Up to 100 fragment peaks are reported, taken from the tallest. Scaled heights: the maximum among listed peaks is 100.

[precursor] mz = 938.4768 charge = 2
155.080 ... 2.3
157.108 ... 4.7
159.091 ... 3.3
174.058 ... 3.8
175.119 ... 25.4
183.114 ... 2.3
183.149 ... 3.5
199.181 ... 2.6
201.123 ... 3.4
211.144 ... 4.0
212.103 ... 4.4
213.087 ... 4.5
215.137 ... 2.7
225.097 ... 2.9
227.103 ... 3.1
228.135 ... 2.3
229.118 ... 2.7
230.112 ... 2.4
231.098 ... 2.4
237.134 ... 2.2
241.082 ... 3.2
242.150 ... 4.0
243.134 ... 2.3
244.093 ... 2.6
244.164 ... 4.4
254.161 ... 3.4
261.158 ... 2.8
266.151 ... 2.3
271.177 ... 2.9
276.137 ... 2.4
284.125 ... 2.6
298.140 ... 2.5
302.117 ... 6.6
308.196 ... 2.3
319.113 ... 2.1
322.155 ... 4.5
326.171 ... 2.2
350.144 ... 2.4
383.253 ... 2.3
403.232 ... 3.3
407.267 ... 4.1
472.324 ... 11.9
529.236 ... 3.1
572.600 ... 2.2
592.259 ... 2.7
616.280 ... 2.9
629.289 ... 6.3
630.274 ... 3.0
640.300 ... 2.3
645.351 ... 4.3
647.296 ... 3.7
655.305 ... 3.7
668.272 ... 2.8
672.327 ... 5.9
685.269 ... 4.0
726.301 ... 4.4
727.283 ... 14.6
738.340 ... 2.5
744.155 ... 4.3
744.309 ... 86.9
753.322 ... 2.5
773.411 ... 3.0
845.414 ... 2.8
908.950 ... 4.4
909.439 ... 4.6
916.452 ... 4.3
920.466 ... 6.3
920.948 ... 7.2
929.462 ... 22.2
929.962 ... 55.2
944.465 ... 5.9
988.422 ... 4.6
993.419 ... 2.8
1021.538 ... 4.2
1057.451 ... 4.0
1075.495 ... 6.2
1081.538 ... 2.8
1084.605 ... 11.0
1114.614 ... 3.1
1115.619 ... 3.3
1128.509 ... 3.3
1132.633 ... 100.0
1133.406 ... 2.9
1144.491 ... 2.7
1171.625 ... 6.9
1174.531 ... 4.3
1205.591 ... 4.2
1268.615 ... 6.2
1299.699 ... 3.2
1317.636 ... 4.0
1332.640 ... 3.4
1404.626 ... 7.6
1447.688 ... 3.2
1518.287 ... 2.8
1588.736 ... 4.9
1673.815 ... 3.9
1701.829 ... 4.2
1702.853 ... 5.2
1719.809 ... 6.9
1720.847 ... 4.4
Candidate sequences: {"RPSANCDPFSVTEALIR": "99%"}
Elemental formula: C80H130N24O26S; Backbone bonds with an ion: 10 of 16; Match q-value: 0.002; Protein match: Glutamine synthetase (GLUL, A0A6J2EBK8); Protein positions: 381-397; Precursor neutral mass: 1874.939 Da; Residues the ladder does not order: S3-C6, P8-F9, S10-V11, T12-E13
Fragment annotation: y1-H2O 157.11; y1 175.12; internal VT-H2O 183.11; internal VT 201.12; internal DP 213.09; internal TE 231.10; b2-NH3 237.13; b2 254.16; y2-NH3 271.18; y4 472.32; b10-H2O(2+) 529.24; b6 629.29; b7-H2O 726.30; b7-NH3 727.28; b14(2+) 738.34; b7 744.31; p-H2O(2+) 929.46; p-NH3(2+) 929.96; b9 988.42; b10-H2O 1057.45; y10-H2O 1114.61; y10-NH3 1115.62; y10 1132.63; b11 1174.53; y12-H2O 1332.64; b13 1404.63; y13-NH3 1447.69; b15 1588.74; b16 1701.83; y16 1719.81

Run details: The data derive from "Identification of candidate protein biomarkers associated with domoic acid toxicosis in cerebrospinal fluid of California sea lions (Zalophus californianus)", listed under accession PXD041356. The sample originates from Zalophus californianus. Sample conditions: material: cerebrospinal fluid; setting: stranded animals in rehabilitation, collected post-mortem. Digest: trypsin. Spectra were acquired on Orbitrap Fusion Lumos.